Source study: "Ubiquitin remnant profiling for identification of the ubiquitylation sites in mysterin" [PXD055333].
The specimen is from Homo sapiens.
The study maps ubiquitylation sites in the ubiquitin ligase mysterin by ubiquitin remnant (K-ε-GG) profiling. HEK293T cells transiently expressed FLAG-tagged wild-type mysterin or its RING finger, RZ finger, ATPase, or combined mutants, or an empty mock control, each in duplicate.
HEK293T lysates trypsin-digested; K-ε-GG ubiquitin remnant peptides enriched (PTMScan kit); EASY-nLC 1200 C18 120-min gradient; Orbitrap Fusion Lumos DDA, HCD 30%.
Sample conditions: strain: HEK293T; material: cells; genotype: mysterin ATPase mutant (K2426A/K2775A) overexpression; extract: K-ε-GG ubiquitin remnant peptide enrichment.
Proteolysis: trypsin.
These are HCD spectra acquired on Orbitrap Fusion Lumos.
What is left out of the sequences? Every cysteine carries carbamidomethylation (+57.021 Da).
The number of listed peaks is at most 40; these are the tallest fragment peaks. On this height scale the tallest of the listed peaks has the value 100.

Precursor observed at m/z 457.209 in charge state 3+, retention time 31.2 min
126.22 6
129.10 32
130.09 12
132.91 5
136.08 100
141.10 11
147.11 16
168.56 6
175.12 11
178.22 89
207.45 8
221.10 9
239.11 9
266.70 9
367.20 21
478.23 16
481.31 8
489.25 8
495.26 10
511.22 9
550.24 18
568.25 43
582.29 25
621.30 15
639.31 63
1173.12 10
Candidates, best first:
1. THSQGGYGSQGYK, 99%
Chemical formula: C58H84N18O21; Share of listed intensity explained: 70%; Cleavages seen: 8 of 12; Observed mass: 1368.605 Da; Order not shown by the fragments: T1-H2, S3-G5, G11-Y12
Annotated peaks:
mz,ion
147.11,y1
367.20,y3
495.26,y4
582.29,y5
639.31,y6
239.11,b2
511.22,b5
568.25,b6
129.10,y1-H2O
130.09,y1-NH3
478.23,y4-NH3
621.30,y6-H2O
221.10,b2-H2O
550.24,b6-H2O
136.08,immonium Y